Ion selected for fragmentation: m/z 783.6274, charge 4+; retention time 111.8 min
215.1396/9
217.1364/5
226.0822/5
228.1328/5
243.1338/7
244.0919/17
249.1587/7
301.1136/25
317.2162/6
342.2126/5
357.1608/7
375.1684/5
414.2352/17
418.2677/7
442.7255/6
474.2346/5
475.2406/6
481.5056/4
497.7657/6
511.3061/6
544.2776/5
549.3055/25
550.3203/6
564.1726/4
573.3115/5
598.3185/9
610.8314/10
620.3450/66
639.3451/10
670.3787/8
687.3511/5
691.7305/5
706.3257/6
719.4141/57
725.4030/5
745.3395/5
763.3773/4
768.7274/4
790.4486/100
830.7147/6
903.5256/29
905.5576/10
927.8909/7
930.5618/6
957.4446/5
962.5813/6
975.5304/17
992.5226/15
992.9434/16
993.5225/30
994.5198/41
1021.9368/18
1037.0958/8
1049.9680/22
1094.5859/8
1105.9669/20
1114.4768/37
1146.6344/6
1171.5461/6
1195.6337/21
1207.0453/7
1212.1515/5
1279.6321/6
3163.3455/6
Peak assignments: 317.22 is y3, 418.27 is y4, 549.31 is y5, 620.35 is y6, 719.41 is y7, 790.45 is y8, 903.53 is y9, 1146.63 is y11, 301.11 is b3, 992.94 is b17 2+, 1049.97 is b18 2+, 1114.48 is b19 2+, 687.35 is y13-NH3 2+, 993.52 is y18-H2O 2+, 927.89 is b16-NH3 2+, 1105.97 is b19-NH3 2+, 215.14 is internal LE-CO, 228.13 is internal IN, 243.13 is internal LE, 244.09 is internal QD, 375.17 is internal AMTA
Candidate: GQDMETEAHQNKLEEMINELAVAMTAVK as its M+1 isotope, 90%
PTMs: none
Molecular formula: C130H216N36O47S3
Calculated monoisotopic mass: 3129.4781 Da
Share of listed intensity explained: 58%
Backbone bonds with an ion: 10 of 27
Species: Homo sapiens
Neutral mass: 3130.480 Da (M+1 peak)
Order not fixed by the main ion series: G1-D3, M4-I17, A26-K28

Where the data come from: Source organism: Homo sapiens. The sample: material: lung tissue; clinical group: lung adenocarcinoma tumor; method: nanoLC-MS/MS, Q Exactive Plus, data-dependent, label-free. Proteolytic enzyme: trypsin. Tandem mass spectra were obtained by HCD.